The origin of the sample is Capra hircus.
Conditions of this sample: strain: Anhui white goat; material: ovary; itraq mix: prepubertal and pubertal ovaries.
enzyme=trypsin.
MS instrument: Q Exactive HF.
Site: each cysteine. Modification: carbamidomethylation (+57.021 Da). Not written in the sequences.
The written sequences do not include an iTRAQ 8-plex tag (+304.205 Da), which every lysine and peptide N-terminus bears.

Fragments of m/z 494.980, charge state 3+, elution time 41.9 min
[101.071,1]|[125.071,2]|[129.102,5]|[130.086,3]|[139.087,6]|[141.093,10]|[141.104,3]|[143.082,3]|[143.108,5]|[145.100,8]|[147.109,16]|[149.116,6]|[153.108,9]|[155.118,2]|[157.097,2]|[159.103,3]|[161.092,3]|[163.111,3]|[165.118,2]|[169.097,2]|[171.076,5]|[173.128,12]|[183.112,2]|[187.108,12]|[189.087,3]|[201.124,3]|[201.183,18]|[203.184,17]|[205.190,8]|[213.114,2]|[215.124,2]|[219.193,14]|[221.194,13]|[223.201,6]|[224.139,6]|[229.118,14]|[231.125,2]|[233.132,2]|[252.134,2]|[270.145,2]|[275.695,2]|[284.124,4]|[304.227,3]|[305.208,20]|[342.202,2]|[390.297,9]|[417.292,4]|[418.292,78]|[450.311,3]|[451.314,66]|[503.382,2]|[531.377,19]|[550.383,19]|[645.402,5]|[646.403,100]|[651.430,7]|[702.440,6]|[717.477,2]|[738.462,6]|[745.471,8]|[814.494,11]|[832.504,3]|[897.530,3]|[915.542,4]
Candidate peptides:
1) IIDVSTVK - 0.99
Modified residues: only the fixed ones; Elemental formula: C53[13C]14H119N15[15N]2O19; Monoisotopic mass: 1481.9279 Da; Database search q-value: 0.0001; Source protein: Oligoribonuclease, mitochondrial (REXO2, A0A452DZQ7); Location: 166-173
Explained peaks: internal ST-28 at 161.092, internal VS-18 at 169.097, internal ST-18 at 171.076, internal VS at 187.108, internal ST at 189.087, internal ID at 229.118, y2^2 at 275.695, tag ion at 305.208, a1 at 390.297, b1 at 418.292, y1 at 451.314, a2 at 503.382, b2 at 531.377, y2 at 550.383, b3 at 646.403, y3 at 651.430, a4 at 717.477, y4 at 738.462, b4 at 745.471, b5-18 at 814.494, b5 at 832.504, b6-18 at 915.542